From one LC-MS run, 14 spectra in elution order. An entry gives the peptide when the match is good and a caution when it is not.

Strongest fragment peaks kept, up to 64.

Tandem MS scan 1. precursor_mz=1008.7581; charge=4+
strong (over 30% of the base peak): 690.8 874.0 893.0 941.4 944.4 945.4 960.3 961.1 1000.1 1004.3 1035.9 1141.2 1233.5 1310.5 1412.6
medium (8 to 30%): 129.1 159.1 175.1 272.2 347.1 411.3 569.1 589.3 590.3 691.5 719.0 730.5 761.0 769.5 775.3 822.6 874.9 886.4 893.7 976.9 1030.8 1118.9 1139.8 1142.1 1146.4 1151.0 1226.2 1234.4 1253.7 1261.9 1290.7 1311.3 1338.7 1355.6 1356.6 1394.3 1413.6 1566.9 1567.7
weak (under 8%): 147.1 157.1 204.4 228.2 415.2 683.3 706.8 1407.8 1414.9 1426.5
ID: GAVIRQNSDPTSEGPGPSPNPPSWVRPDNEAPPKVPQR as its M+1 isotope
Match probability: 60%
Not ruled out: GAVIRQNSDPTSEGPGPSPNPPSWVRPDNEAPPKVPQ[Deamidated]R (prob. 15%)
Identified fragments, assuming the first:
| m/z | ion |
|---|---|
| 129.1 | b2 |
| 157.1 | y1-H2O |
| 159.1 | Imm-W |
| 175.1 | y1 |
| 228.2 | b3 |
| 411.3 | y7²⁺ |
| 706.8 | b14²⁺ |
| 761.0 | y20³⁺ |
| 822.6 | y22³⁺ |
| 874.0 | y24³⁺ |
| 893.0 | y25³⁺ |
| 941.4 | b9 |
| 1030.8 | y29³⁺ |
| 1141.2 | y20²⁺ |
| 1233.5 | y22²⁺ |
| 1261.9 | y23²⁺ |
| 1310.5 | y24²⁺ |
| 1338.7 | y25²⁺ |
| 1355.6 | b13 |
| 1356.6 | b13 isotope |
| 1394.3 | y26-H2O²⁺ |
| 1412.6 | b14 |
| 1413.6 | b14 isotope |

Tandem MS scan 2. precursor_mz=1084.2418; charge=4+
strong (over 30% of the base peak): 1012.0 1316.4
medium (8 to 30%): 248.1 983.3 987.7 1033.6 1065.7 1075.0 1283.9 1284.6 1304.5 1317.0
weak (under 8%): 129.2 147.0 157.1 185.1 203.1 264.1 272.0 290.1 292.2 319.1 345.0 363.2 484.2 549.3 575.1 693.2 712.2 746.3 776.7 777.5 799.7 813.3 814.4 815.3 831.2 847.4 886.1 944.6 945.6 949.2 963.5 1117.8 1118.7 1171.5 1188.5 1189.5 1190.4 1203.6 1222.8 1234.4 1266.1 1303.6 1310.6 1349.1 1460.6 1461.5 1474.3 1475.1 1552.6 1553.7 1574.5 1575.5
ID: MASPPPSGPPSAAHTPFHQSPVEEKSEPQDFQEDSWGDTK as its M+1 isotope
Match probability: 85%
Theoretical neutral mass: 4331.9342 Da; Explained intensity: 22%; Source protein: Microtubule-associated protein 1A (Map1a, Q9QYR6); Order not shown by the fragments: M1-A2, P6-T15, P16-E27, P28-F31, Q32-D34, S35-G37
Identified fragments:
| m/z | ion |
|---|---|
| 147.0 | y1 |
| 185.1 | b2-H2O |
| 203.1 | b2 |
| 248.1 | y2 |
| 272.0 | b3-H2O |
| 290.1 | b3 |
| 363.2 | y3 |
| 484.2 | b5 |
| 693.2 | y6 |
| 983.3 | y25³⁺ or b20-H2O²⁺ |
| 1065.7 | y9 |
| 1283.9 | y22²⁺ or y35³⁺ |
| 1316.4 | y36³⁺ |
| 1474.3 | y25²⁺ |
| 1552.6 | y13 |
| 1553.7 | y13 isotope |

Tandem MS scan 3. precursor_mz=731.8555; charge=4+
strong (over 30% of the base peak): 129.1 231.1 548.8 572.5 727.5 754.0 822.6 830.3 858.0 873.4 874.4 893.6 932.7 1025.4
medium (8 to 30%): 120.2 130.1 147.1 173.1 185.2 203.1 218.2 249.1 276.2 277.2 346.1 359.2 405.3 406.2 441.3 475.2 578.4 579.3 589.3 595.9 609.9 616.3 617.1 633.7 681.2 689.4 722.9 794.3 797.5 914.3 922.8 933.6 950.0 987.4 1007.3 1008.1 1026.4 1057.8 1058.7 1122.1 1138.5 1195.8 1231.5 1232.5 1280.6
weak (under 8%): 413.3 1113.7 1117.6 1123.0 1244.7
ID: KFEEFQTDLAAHEERVNEVSQFAAK as its M+1 isotope
Match probability: 75%
Not ruled out: KFEEFQ[Deamidated]TDLAAHEERVNEVSQFAAK (prob. 10%)
Source protein: Spectrin alpha chain, non-erythrocytic 1 (Sptan1, P16546)
Identified fragments, assuming the first:
| m/z | ion |
|---|---|
| 120.2 | Imm-F |
| 129.1 | y1-H2O |
| 147.1 | y1 |
| 203.1 | b3²⁺ |
| 218.2 | y2 |
| 276.2 | b2 |
| 405.3 | b6²⁺ or b3 |
| 548.8 | y14³⁺ |
| 572.5 | y15³⁺ |
| 681.2 | b5 |
| 689.4 | y12²⁺ |
| 754.0 | y13²⁺ |
| 797.5 | y21³⁺ |
| 822.6 | y14²⁺ |
| 830.3 | b21³⁺ |
| 858.0 | y15²⁺ |
| 893.6 | y16²⁺ |
| 932.7 | y24³⁺ |
| 950.0 | y17²⁺ |
| 1007.3 | b8-H2O or y18²⁺ |
| 1025.4 | b8 |
| 1026.4 | b8 isotope |
| 1057.8 | y19²⁺ |
| 1122.1 | y20²⁺ |
| 1138.5 | b9 |
| 1195.8 | y21²⁺ |
| 1231.5 | y11-NH3 |
| 1232.5 | y11-NH3 isotope |
| 1244.7 | b21²⁺ |
| 1280.6 | b11 |

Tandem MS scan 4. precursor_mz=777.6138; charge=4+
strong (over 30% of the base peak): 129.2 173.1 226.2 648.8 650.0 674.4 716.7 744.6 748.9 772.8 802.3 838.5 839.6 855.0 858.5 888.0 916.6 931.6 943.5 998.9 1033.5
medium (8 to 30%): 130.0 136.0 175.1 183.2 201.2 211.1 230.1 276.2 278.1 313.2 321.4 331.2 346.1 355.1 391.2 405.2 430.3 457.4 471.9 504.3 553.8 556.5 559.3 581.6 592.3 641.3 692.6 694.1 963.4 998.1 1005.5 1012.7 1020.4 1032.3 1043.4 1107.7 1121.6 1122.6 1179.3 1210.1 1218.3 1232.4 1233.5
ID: CPTDELSLSNCAVVNEKDFQ[Deamidated]SGQHVMVR
Match probability: 35%
Not ruled out: CPTDELSLSNCAVVN[Deamidated]EKDFQSGQHVMVR (prob. 25%); CPTDELSLSNCAVVNEKDFQSGQ[Deamidated]HVMVR (prob. 20%)
Source protein: Vesicle-fusing ATPase (Nsf, P46460)
Identified fragments, assuming the first:
| m/z | ion |
|---|---|
| 173.1 | a2 |
| 175.1 | y1 |
| 201.2 | b2 |
| 321.4 | y5²⁺ |
| 405.2 | y3 |
| 457.4 | y8²⁺ |
| 504.3 | y4 |
| 592.3 | y15³⁺ |
| 641.3 | y5 or b6-H2O |
| 838.5 | y14²⁺ or b16²⁺ |
| 855.0 | y23³⁺ |
| 888.0 | y15²⁺ |
| 1033.5 | b19²⁺ |
| 1043.4 | b10-NH3 |

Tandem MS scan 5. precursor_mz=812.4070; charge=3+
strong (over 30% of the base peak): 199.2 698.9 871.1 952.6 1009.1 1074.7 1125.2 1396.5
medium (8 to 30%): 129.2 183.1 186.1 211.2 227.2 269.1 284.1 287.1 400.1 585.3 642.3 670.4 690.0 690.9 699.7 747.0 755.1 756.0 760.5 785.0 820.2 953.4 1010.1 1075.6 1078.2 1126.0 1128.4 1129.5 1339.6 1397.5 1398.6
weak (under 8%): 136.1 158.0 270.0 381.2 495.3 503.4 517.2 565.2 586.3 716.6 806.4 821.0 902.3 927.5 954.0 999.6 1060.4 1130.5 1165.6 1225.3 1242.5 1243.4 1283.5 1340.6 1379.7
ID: NATMLYTASQAFLRHPDVAATR as its M+1 isotope
Match probability: 85%
Theoretical neutral mass: 2433.2223 Da; Explained intensity: 35%; Source protein: Catenin alpha-2 (Ctnna2, Q61301); Order not shown by the fragments: N1-A2, M4-L5, A8-A11, F12-P16, V18-R22
Identified fragments:
| m/z | ion |
|---|---|
| 136.1 | Imm-Y |
| 186.1 | b2 |
| 269.1 | b3-H2O |
| 287.1 | b3 |
| 400.1 | b4-H2O or y4-H2O |
| 517.2 | y5 |
| 642.3 | y11²⁺ |
| 785.0 | y14²⁺ or b14²⁺ |
| 806.4 | prec-H2O³⁺ |
| 820.2 | y15²⁺ |
| 871.1 | y16²⁺ |
| 902.3 | b16²⁺ |
| 952.6 | y17²⁺ |
| 1009.1 | y18²⁺ or b18²⁺ |
| 1074.7 | y19²⁺ |
| 1125.2 | y20²⁺ |

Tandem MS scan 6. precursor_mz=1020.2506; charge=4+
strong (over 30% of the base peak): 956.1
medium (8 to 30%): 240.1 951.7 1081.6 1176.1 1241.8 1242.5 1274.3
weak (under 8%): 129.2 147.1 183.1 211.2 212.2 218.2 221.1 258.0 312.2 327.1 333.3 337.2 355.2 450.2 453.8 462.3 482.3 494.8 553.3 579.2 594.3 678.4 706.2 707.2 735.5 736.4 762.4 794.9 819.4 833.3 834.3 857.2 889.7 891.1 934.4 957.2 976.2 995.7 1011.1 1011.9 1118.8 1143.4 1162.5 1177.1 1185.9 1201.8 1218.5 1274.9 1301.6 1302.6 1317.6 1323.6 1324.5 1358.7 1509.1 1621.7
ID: GSLPPAALEPQTTVIHNPVDGIKESSDSTNTTIEDEDAK as its M+1 isotope
Match probability: 75%
Not ruled out: GSLPPAALEPQTTVIHN[Deamidated]PVDGIKESSDSTNTTIEDEDAK (prob. 5%)
Source protein: Calcium/calmodulin-dependent protein kinase type II subunit beta (Camk2b, P28652)
Identified fragments, assuming the first:
| m/z | ion |
|---|---|
| 129.2 | y1-H2O |
| 147.1 | y1 |
| 218.2 | y2 |
| 240.1 | b3-H2O |
| 258.0 | b3 |
| 337.2 | b4-H2O |
| 355.2 | b4 |
| 462.3 | y4 |
| 594.3 | b7 |
| 706.2 | y6 |
| 707.2 | b8 |
| 819.4 | y7 |
| 1081.6 | y30³⁺ |
| 1162.5 | b12 |
| 1176.1 | y22²⁺ |
| 1218.5 | y11-H2O |
| 1241.8 | y35³⁺ |
| 1274.3 | y36³⁺ |
| 1301.6 | y24²⁺ |
| 1323.6 | y12 |
| 1324.5 | y12 isotope |

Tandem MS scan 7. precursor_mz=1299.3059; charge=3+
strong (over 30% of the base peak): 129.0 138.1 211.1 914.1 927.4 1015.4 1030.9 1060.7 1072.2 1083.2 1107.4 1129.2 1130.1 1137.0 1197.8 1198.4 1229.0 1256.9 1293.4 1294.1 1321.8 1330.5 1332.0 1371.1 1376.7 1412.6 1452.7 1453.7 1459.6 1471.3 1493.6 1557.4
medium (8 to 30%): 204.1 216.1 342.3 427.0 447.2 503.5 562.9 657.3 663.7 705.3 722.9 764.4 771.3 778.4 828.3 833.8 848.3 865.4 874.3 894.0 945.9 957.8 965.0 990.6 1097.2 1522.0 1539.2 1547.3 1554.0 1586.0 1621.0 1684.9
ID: GGPAEGQLQENDRVAMVNGVSMDNVEHAFAVQQLRK as its M+1 isotope
Match probability: 60%
Identified fragments:
| m/z | ion |
|---|---|
| 129.0 | y1-H2O |
| 771.3 | y6 |
| 828.3 | y14²⁺ |
| 894.0 | y15²⁺ |
| 945.9 | b27³⁺ |
| 1015.4 | y18²⁺ |
| 1060.7 | y9 |
| 1072.2 | y19²⁺ |
| 1197.8 | y10 |
| 1198.4 | b34³⁺ |
| 1229.0 | y33³⁺ |
| 1554.0 | b30-H2O²⁺ |

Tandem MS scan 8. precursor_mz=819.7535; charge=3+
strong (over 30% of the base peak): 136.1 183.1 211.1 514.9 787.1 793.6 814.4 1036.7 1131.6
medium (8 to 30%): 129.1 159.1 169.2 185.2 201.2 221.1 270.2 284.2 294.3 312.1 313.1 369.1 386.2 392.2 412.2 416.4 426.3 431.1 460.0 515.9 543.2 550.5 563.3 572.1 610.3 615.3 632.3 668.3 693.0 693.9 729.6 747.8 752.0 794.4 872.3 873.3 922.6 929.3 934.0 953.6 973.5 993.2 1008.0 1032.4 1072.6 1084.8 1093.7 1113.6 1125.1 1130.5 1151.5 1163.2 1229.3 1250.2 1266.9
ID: RAGELTEDEVERVITIMQ[Deamidated]NPR
Match probability: 95%
Theoretical neutral mass: 2456.2329 Da; Explained intensity: 27%; Order not shown by the fragments: A2-D8, E9-R12, I14-M17, P20-R21
Identified fragments:
| m/z | ion |
|---|---|
| 129.1 | a1 |
| 211.1 | b2-NH3 |
| 369.1 | y3-NH3 |
| 386.2 | y3 |
| 514.9 | y4 |
| 610.3 | b6-H2O |
| 615.3 | b11²⁺ or y10²⁺ |
| 793.6 | y13²⁺ |
| 872.3 | b8 |
| 973.5 | y8 |
| 1036.7 | b18²⁺ |
| 1072.6 | y9 |
| 1093.7 | b19²⁺ |
| 1151.5 | y20²⁺ |

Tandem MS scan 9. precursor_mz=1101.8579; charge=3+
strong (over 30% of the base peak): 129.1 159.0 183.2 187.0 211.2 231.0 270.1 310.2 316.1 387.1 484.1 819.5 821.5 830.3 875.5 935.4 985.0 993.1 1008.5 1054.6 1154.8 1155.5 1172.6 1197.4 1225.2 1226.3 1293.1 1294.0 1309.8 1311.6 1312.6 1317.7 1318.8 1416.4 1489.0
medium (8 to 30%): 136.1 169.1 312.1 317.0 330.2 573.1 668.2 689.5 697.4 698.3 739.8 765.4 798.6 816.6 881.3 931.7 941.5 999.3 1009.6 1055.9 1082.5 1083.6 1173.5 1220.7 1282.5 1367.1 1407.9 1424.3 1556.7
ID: DAEAWFNEKSKELTTEIDNN[Deamidated]IEQISSYK
Match probability: 40%
Not ruled out: DAEAWFNEKSKELTTEIDNNIEQ[Deamidated]ISSYK (prob. 40%); DAEAWFNEKSKELTTEIDN[Deamidated]NIEQISSYK (prob. 15%)
Source protein: Keratin, type I cytoskeletal 10 (KRT10, P13645)
Identified fragments, assuming the first:
| m/z | ion |
|---|---|
| 129.1 | y1-H2O |
| 136.1 | Imm-Y |
| 159.0 | Imm-W |
| 169.1 | b2-H2O |
| 187.0 | b2 |
| 310.2 | y2 |
| 316.1 | b3 |
| 387.1 | b4 |
| 484.1 | y4 |
| 573.1 | b5 |
| 931.7 | b16-H2O²⁺ |
| 935.4 | y16²⁺ |
| 999.3 | y17²⁺ |
| 1054.6 | b18²⁺ |
| 1082.5 | y9 |
| 1293.1 | y22²⁺ |
| 1311.6 | y11 |

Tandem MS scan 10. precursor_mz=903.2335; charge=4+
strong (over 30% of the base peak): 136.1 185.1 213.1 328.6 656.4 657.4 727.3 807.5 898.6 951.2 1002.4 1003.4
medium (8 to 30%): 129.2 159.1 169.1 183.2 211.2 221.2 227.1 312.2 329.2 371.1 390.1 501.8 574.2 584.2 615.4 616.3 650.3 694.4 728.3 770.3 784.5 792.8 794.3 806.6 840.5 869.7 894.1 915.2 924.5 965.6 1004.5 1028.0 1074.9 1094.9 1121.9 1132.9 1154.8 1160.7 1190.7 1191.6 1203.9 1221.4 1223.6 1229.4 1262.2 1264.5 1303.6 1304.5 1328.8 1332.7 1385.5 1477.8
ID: IVISDFHLAKLEN[Deamidated]GLIKEPCGTPEYLAPEVVGR as its M+1 isotope
Match probability: 90%
Theoretical neutral mass: 3607.8960 Da; Explained intensity: 46%; Source protein: CaM kinase-like vesicle-associated protein (Camkv, Q3UHL1); Order not shown by the fragments: I1-V2, I3-E12, N13-C20, G21-T22, P23-E24, P28-R33
Identified fragments:
| m/z | ion |
|---|---|
| 136.1 | Imm-Y |
| 185.1 | a2 |
| 213.1 | b2 |
| 328.6 | y6²⁺ |
| 615.4 | y11²⁺ |
| 656.4 | y6 |
| 657.4 | y6 isotope |
| 694.4 | y13²⁺ |
| 727.3 | y7 |
| 728.3 | y7 isotope |
| 840.5 | y8 |
| 869.7 | b24³⁺ |
| 898.6 | prec-H2O⁴⁺ |
| 1003.4 | y9 |
| 1004.5 | y9 isotope |
| 1121.9 | y21²⁺ |
| 1190.7 | b22²⁺ |
| 1229.4 | y11 |
| 1303.6 | b24²⁺ |
| 1385.5 | b25²⁺ |

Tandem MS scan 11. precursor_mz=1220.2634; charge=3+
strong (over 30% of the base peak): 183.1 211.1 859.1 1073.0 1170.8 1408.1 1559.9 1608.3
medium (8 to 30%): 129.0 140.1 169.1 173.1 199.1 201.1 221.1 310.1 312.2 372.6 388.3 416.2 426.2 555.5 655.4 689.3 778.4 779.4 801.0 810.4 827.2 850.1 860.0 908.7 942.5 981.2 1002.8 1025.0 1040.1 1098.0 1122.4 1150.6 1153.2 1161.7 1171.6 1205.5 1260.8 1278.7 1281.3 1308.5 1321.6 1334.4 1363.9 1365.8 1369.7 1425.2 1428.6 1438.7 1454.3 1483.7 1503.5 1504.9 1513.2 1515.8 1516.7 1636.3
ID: SLDGAPIGVVDQS[Phospho]PPGEGSVPGPGVISYTTIQDGRR
Match probability: 85%
Theoretical neutral mass: 3657.7676 Da; Explained intensity: 47%; Source protein: Band 4.1-like protein 2 (Epb41l2, O70318); Order not shown by the fragments: S1-L2, D3-A5, G8-V9, V10-S13, P15-S19, P21-P23, G24-V25, I26-S27, Y28-T29, T30-D33, G34-R36
Identified fragments:
| m/z | ion |
|---|---|
| 173.1 | a2 |
| 183.1 | b2-H2O |
| 201.1 | b2 |
| 388.3 | y3 |
| 416.2 | a5 |
| 426.2 | b5-H2O |
| 555.5 | y9²⁺ |
| 655.4 | y11²⁺ |
| 810.4 | b9 |
| 859.1 | y16²⁺ |
| 908.7 | y17²⁺ |
| 1002.8 | y29³⁺ |
| 1098.0 | b23²⁺ |
| 1122.4 | y22²⁺ |
| 1161.7 | y23-H2O²⁺ |
| 1170.8 | y23²⁺ |
| 1308.5 | b28-H3PO4²⁺ |
| 1408.1 | b29²⁺ |
| 1425.2 | y27²⁺ |
| 1454.3 | y29-H3PO4²⁺ |
| 1503.5 | y29²⁺ |
| 1559.9 | y30²⁺ |
| 1608.3 | y31²⁺ |
| 1636.3 | b33²⁺ |

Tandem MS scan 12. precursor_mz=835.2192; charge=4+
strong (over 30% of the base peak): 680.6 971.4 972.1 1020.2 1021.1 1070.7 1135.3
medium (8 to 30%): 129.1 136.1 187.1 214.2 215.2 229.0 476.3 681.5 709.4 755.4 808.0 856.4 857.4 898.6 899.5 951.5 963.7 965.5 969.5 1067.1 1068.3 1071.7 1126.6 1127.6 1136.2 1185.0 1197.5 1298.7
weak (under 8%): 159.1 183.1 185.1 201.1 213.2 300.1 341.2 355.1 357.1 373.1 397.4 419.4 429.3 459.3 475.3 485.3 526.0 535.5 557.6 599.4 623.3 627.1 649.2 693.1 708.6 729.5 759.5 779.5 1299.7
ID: KEVVEAVTIVETPPMVVVGIVGYVETPRGLR as its M+1 isotope
Match probability: 40%
Identified fragments:
| m/z | ion |
|---|---|
| 136.1 | Imm-Y |
| 229.0 | b4²⁺ |
| 357.1 | b3 |
| 485.3 | b9²⁺ |
| 599.4 | b11²⁺ |
| 680.6 | y19³⁺ or y12²⁺ |
| 755.4 | b7 |
| 808.0 | y15²⁺ |
| 856.4 | b8 |
| 951.5 | b9-H2O |
| 969.5 | b9 |
| 971.4 | y18²⁺ |
| 1020.2 | y19²⁺ |
| 1068.3 | b10 |
| 1070.7 | y20²⁺ |
| 1126.6 | y21-NH3²⁺ or y21-H2O²⁺ |
| 1135.3 | y21²⁺ |
| 1185.0 | y22²⁺ |
| 1197.5 | b11 |
| 1298.7 | b12 |
| 1299.7 | b12 isotope |

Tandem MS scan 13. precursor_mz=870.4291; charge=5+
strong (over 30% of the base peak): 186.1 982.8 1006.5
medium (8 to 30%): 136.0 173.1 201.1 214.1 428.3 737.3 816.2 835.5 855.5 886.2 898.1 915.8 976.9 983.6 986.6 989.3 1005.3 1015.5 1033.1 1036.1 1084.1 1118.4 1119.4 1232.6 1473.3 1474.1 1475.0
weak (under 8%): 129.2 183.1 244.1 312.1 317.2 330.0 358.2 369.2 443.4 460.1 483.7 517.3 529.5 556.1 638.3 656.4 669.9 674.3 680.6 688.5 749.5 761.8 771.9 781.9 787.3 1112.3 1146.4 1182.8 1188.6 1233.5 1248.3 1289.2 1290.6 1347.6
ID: NVSTGDVNVEMNAAPGVDLTQLLNNMRSQYEQLAEQNRK as its M+1 isotope
Match probability: 85%
Theoretical neutral mass: 4346.1019 Da; Explained intensity: 47%; Source protein: Keratin, type I cytoskeletal 10 (KRT10, P13645); Order not shown by the fragments: N1-V2, S3-N8, V9-E10, N12-A13, P15-V17, L19-L23, N24-E31, Q32-A34, E35-K39
Identified fragments:
| m/z | ion |
|---|---|
| 129.2 | y1-H2O |
| 136.0 | Imm-Y |
| 186.1 | a2 |
| 214.1 | b2 |
| 674.3 | y5 |
| 787.3 | b8 |
| 886.2 | b9 or b18²⁺ |
| 898.1 | y22³⁺ |
| 982.8 | y25³⁺ |
| 986.6 | y8 |
| 1005.3 | y16²⁺ |
| 1006.5 | y26³⁺ |
| 1015.5 | b10 |
| 1118.4 | y18²⁺ or a11 |
| 1146.4 | b11 |
| 1232.6 | y20²⁺ or a12 |
| 1289.2 | y21²⁺ |
| 1473.3 | y25²⁺ |

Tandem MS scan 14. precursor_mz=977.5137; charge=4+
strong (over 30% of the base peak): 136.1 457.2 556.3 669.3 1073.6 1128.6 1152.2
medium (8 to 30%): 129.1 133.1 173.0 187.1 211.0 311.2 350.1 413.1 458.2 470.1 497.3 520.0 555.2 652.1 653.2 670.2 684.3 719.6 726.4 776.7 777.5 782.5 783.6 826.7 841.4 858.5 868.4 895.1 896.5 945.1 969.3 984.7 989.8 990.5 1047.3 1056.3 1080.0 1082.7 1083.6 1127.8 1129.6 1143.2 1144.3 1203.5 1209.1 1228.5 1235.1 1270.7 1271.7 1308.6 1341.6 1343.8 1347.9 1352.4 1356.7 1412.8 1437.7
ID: GGRIINDDQSFYADVYLEDGLIKQIGENLIVPGGVK as its M+1 isotope
Match probability: 80%
Not ruled out: GGRIINDDQSFYADVYLEDGLIKQ[Deamidated]IGENLIVPGGVK (prob. 15%)
Source protein: Dihydropyrimidinase-related protein 1 (Crmp1, P97427)
Identified fragments, assuming the first:
| m/z | ion |
|---|---|
| 136.1 | Imm-Y |
| 457.2 | y5 |
| 458.2 | y5 isotope |
| 497.3 | b5 |
| 556.3 | y6 |
| 669.3 | y7 |
| 670.2 | y7 isotope |
| 726.4 | b7 or y14²⁺ |
| 776.7 | b14²⁺ |
| 782.5 | y8 |
| 841.4 | b8 |
| 896.5 | y9 |
| 969.3 | b9 |
| 1056.3 | b10 |
| 1082.7 | y11 |
| 1083.6 | y11 isotope |
| 1128.6 | y21²⁺ |
| 1203.5 | b11 |
| 1235.1 | y23²⁺ |
| 1270.7 | y24²⁺ |
| 1352.4 | y25²⁺ |
| 1412.8 | b25²⁺ |
| 1437.7 | b13 |

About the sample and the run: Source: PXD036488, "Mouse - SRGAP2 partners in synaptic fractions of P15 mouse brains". The specimen is from Mus musculus. Conditions of this sample: strain: Swiss; material: brain synaptic membrane fraction; time: postnatal day 15; extract: co-immunoprecipitation, on-bead tryptic digest. The digestion used trypsin. For these measurements the instrument was Orbitrap Fusion and fragmentation was done by HCD. Fragments were measured at unit resolution, so match them within 0.5 m/z.